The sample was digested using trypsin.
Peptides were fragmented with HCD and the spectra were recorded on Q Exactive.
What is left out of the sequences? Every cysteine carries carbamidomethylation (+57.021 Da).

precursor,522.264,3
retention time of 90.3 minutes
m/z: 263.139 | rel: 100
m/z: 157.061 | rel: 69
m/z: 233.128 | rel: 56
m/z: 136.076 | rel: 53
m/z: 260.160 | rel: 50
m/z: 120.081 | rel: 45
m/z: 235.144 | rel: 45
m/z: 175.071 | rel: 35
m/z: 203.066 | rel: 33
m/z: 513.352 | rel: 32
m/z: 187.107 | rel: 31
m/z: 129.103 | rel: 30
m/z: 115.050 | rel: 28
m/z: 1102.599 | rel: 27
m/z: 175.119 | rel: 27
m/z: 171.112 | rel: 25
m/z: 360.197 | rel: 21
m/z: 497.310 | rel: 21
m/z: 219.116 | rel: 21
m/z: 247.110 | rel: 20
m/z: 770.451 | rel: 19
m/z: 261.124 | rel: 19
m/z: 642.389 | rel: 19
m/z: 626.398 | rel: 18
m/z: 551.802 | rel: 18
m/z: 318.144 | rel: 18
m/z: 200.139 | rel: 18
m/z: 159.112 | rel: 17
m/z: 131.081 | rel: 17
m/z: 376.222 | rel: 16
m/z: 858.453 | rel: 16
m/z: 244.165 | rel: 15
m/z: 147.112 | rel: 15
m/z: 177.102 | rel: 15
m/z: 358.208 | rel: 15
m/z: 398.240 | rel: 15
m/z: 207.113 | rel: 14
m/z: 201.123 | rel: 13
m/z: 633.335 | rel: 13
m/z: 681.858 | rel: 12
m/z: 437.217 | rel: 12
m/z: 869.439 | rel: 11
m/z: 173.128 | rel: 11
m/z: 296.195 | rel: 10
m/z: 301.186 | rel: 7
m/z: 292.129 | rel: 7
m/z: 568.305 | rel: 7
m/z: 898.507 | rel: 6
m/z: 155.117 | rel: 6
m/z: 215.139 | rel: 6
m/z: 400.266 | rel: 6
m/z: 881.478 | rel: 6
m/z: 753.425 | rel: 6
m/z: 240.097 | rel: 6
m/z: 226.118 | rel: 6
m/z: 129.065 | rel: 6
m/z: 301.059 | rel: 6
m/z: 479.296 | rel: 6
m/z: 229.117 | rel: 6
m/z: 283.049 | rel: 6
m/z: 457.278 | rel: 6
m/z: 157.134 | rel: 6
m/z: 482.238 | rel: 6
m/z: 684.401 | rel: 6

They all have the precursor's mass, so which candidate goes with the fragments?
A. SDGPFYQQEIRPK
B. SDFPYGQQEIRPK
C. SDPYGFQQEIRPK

Option C.

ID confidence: 99%
Peak identities: 147.112 y1, 244.165 y2, 400.266 y3, 513.352 y4, 642.389 y5, 770.451 y6, 898.507 y7, 1102.599 y9, 551.802 y9++, 633.335 y10++, 681.858 y11++, 203.066 b2, 129.103 y1-H2O, 753.425 y6-NH3, 881.478 y7-NH3, 175.071 a2, 318.144 int(PYG), 120.081 imm(F), 136.076 imm(Y)
Apparently also in the isolation window: EKPQVGEIVQVGPGK [z=3] - 301.186 y3, 358.208 y4, 457.278 y5, 684.401 y7